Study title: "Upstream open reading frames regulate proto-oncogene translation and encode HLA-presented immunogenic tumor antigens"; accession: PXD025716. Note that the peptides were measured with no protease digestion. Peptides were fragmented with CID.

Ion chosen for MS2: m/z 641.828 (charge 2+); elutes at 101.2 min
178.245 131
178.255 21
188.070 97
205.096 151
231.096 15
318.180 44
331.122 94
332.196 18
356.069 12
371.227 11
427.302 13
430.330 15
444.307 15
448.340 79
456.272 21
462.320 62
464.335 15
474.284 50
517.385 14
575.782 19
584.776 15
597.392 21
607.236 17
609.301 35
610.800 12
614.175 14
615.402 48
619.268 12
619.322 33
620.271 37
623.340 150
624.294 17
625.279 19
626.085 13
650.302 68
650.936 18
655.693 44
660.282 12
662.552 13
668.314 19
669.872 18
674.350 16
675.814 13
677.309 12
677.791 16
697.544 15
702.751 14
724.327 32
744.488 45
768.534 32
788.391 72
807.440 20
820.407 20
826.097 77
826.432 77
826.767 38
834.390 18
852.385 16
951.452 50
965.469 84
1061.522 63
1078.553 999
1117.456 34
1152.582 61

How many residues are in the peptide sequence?
Residues: 10.

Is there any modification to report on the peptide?
Nope.

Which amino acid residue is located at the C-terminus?
That is tryptophan (W).

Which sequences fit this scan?
  AFLYNDQLIW | confident, 99%

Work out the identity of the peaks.
205.096  y1
318.180  y2
332.196  b3
609.301  b5
674.350  y5
724.327  b6
788.391  y6
852.385  b7
951.452  y7
965.469  b8
1061.522  b9-NH3
1078.553  b9

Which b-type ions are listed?
b3, b5, b6, b7, b8 and b9.

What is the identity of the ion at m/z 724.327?
The annotation at m/z 724.327 is b6, which stands for the first 6 residues (AFLYND), charge 1+.

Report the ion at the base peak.
The ion observed at m/z 1078.553 is b9. It represents the first 9 residues (AFLYNDQLI), charge 1+.

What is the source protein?
Vacuolar fusion protein CCZ1 homolog (CCZ1, P86791), residues 224 to 233.